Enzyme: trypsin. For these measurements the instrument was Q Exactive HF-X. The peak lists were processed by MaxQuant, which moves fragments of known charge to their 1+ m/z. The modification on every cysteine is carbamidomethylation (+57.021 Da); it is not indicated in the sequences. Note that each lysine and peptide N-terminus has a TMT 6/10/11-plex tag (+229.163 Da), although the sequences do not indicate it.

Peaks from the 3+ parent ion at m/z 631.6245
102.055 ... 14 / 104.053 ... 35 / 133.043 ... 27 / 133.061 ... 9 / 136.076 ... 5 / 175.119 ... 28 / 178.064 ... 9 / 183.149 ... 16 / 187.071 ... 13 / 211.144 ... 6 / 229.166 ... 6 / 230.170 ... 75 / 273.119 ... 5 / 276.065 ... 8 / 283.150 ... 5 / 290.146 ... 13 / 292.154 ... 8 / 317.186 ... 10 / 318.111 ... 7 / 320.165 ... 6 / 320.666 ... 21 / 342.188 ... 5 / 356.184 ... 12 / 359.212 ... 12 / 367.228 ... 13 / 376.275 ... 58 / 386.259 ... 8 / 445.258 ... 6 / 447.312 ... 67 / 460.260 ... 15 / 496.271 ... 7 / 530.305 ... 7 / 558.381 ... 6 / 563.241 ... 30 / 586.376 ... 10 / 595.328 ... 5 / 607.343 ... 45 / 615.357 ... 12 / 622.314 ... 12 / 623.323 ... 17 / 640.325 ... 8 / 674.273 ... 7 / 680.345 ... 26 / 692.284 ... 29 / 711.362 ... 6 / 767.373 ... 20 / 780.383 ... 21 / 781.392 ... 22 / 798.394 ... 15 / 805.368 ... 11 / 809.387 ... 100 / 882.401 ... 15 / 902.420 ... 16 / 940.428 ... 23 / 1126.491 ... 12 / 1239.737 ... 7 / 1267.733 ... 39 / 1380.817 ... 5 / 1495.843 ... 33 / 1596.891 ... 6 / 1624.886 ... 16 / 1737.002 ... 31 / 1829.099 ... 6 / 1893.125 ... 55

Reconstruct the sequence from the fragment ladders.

With a charge of 3+, the precursor at m/z 631.6245 amounts to 1891.852 Da as a neutral molecule.

y series, C-terminal end first, starting from the mass of water plus a proton (19.018):
y1 376.275: +357.257 = K(+229.16)
y2 447.312: +71.037 = A
y3 607.343: +160.031 = C(+57.02)
y4 767.373: +160.030 = C(+57.02)
y5 882.401: +115.028 = D
Spacing between the final y ion and MH+: 1010.46 = a stretch that the mass alone does not identify

b series | from N-terminus | start H+ (1.007):
b1 359.212: +358.205 = E with the terminal +229.16
b2 460.260: +101.048 = T
b3 623.323: +163.063 = Y
b4 680.345: +57.022 = G
b5 809.387: +129.042 = E
b6 940.428: +131.041 = M
b? 1126.491: +186.063 = perhaps W, or A + D, or E + G (order unknown)

Across the two ladders, b 940.428 to the complement of y 882.401: 71.04 = A

The peptide comes out as ETYGEMADCCAK, calculated mass 1891.852 Da.

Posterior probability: 99%
Peaks accounted for: 102.055: E immonium; 104.053: M immonium; 133.043: C(cam) immonium; 136.076: Y immonium; 230.170: intact tag; 318.111: internal-GEM; 359.212: b1; 376.275: y1; 447.312: y2; 460.260: b2; 595.328: a3; 607.343: y3; 623.323: b3; 680.345: b4; 767.373: y4; 781.392: a5; 809.387: b5; 882.401: y5; 940.428: b6; 1126.491: b8